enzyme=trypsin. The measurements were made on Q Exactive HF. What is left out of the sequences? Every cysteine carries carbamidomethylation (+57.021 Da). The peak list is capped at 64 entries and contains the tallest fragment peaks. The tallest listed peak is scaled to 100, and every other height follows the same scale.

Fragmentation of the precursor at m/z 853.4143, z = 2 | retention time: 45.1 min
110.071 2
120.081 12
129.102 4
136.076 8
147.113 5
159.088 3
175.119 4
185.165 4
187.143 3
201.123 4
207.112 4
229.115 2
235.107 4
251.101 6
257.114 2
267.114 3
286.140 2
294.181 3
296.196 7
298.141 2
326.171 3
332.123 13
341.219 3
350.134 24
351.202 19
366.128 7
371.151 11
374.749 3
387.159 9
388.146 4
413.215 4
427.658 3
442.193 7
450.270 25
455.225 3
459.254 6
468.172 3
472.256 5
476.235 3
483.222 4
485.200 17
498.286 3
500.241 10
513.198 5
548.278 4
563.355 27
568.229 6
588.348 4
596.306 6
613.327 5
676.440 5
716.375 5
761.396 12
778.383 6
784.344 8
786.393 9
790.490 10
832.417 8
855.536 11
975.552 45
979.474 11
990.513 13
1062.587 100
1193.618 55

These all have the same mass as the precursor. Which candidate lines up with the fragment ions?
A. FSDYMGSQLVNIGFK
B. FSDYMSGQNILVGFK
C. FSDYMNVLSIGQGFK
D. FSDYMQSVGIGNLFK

B, sequence FSDYMSGQNILVGFK.

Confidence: 99%
Assigned peaks:
147.113  y1
294.181  y2
351.202  y3
450.270  y4
563.355  y5
676.440  y6
975.552  y9
1062.587  y10
235.107  b2
350.134  b3
513.198  b4
129.102  y1-H2O
332.123  b3-H2O
207.112  a2
485.200  a4
341.219  NIL internal
366.128  SDY internal
387.159  SGQN internal
413.215  GQNI internal
120.081  immonium F
136.076  immonium Y